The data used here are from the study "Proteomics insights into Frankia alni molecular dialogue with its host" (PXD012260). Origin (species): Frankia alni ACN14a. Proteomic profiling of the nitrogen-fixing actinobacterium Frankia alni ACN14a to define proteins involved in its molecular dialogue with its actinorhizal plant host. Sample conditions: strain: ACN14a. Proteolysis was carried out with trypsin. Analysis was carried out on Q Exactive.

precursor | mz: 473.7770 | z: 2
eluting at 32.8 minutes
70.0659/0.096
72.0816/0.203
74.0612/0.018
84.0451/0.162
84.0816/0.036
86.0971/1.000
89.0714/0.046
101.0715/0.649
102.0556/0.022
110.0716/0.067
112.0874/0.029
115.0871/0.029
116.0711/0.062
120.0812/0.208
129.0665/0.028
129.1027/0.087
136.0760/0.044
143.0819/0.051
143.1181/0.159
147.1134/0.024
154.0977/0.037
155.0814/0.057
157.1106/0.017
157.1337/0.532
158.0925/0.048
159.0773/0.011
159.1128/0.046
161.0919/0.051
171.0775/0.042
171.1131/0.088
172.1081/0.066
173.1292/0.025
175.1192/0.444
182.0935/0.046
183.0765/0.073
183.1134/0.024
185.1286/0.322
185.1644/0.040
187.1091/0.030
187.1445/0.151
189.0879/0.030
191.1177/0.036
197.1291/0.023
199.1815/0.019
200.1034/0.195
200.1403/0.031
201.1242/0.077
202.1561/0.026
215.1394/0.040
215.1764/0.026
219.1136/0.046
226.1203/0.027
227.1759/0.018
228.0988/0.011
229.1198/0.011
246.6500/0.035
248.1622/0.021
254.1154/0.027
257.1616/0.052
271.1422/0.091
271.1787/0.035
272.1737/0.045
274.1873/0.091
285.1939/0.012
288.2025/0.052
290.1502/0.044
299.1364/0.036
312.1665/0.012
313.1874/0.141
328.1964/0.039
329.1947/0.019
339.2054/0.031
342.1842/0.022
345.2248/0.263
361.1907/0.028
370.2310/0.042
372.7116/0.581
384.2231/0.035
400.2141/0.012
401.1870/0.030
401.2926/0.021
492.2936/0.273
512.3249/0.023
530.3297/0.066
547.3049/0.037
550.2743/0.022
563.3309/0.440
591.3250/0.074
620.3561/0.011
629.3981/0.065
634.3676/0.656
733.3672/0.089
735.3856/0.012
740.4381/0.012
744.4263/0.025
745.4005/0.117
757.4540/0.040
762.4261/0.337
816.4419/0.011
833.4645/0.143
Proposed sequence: LAQAAFAVR, 99%
Precursor mass error: -0.2 ppm; Matched intensity: 70%; Bonds covered: 8 of 8; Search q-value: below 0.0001; Protein: DNA topoisomerase 1 (topA, Q0RBI4); Taxon: Frankia alni; Measured neutral mass: 945.539 Da; Order not shown by the fragments: none
Matched peaks: 72.08 imm(V), 84.05 imm(Q-NH3), 86.10 imm(L/I), 101.07 imm(Q), 112.09 imm(R-NH3), 115.09 int AA-CO, 120.08 imm(F), 143.08 int AA, 143.12 int AV-CO, 157.13 a(2), 158.09 y(1)-NH3, 171.11 int AV, 172.11 int AQ-CO, 175.12 y(1), 185.13 b(2), 191.12 int AF-CO, 200.10 int AQ, 219.11 int AF, 246.65 y(4)(2+), 257.16 y(2)-NH3, 271.14 int AQA, 274.19 y(2), 285.19 a(3), 290.15 int AAF, 313.19 b(3), 328.20 y(3)-NH3, 345.22 y(3), 384.22 b(4), 492.29 y(4), 563.33 y(5), 634.37 y(6), 745.40 y(7)-NH3, 762.43 y(7), 816.44 y(8)-NH3, 833.46 y(8)